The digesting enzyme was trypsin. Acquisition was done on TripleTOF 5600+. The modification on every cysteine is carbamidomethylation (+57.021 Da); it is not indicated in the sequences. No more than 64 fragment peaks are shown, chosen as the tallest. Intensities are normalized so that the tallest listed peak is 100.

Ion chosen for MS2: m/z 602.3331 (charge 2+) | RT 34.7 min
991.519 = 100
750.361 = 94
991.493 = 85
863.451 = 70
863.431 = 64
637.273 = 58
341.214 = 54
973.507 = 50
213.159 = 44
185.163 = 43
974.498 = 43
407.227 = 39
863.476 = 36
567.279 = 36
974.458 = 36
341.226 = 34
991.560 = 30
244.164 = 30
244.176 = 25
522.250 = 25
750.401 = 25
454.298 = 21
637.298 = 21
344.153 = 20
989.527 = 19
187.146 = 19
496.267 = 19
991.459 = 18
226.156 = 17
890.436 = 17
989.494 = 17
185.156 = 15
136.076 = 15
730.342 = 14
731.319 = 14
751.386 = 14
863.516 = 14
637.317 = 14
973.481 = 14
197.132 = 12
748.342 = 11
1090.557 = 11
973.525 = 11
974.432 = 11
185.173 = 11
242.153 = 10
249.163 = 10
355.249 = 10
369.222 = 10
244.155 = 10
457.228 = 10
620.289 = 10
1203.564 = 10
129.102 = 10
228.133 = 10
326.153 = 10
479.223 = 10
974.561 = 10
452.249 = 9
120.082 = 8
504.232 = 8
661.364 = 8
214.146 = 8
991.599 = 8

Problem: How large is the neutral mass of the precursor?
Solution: The neutral mass is 1202.652 Da, from (m/z − 1.00728) × 2.

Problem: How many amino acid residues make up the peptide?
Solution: 10 residues.

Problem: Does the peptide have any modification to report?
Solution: Negative.

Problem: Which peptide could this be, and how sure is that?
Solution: LVQLLDDYPK
ID confidence: 0.99
Next best: nothing close

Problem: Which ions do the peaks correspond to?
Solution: 129.102 (y1-H2O); 136.076 (Imm-Y); 185.163 (a2); 213.159 (b2); 228.133 (internal VQ); 244.164 (y2); 341.214 (b3); 407.227 (y3); 454.298 (b4); 457.228 (internal LLDD); 496.267 (y8++); 504.232 (y4-H2O); 522.250 (y4); 637.273 (y5); 750.361 (y6); 863.451 (y7); 973.507 (y8-H2O); 974.498 (y8-NH3); 991.519 (y8); 1090.557 (y9)

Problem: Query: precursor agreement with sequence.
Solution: The deviation from the calculated m/z of 602.3346 is -2.5 ppm.

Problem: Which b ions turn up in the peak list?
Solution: b2, b3 and b4.

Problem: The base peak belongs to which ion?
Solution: The peak at m/z 991.519 is assigned to y8, which represents the last 8 residues (QLLDDYPK), charge 1+.

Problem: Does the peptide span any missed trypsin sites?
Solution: There are none.